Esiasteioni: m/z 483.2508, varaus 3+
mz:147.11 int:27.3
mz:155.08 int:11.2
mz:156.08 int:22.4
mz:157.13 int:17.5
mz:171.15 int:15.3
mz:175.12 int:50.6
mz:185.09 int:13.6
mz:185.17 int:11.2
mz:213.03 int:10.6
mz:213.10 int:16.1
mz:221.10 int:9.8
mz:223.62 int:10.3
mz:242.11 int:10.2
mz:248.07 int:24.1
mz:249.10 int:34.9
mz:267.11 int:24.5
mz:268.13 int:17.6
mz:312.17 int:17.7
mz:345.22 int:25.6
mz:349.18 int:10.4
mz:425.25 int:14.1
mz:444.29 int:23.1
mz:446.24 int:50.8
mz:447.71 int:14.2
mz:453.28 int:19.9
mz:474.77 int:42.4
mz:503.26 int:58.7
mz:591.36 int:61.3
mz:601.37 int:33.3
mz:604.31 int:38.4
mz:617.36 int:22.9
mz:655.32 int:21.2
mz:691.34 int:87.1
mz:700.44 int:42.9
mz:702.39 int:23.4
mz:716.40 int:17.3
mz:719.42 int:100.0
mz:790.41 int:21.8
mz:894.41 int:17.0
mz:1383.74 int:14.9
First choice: ATSPSTLVSTGPSSR, very strong
Modified residues: none
Formula: C59H102N18O24
Theoretical neutral mass: 1446.7314 Da
Explained intensity: 32%
Cleavages seen: 7 of 14
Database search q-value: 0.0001
Source protein: Microtubule-associated protein 4 (Map4, P27546)
Protein positions: 783-797
Taxon: Mus musculus
Measured neutral mass: 1446.731 Da
Stretches of unproven order: A1-L7
Identified fragments: 155.08 (b2-H2O), 175.12 (y1), 223.62 (y4++), 242.11 (b3-H2O), 349.18 (y3), 446.24 (y4), 503.26 (y5), 604.31 (y6), 691.34 (y7), 790.41 (y8)

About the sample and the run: The sample was taken from Mus musculus. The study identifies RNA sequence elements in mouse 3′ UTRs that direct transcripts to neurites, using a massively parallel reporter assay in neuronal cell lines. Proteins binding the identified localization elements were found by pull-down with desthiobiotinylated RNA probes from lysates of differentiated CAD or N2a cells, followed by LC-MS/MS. Recorded for this sample: material: RNA pull-down eluate from differentiated neuronal cell lysate; extract: desthiobiotinylated RNA affinity purification. Peptides were generated by digestion with trypsin. The mass spectrometer used for acquisition was Q Exactive HF. Processing: isotope clusters collapsed and converted to charge 1; other peaks left as measured.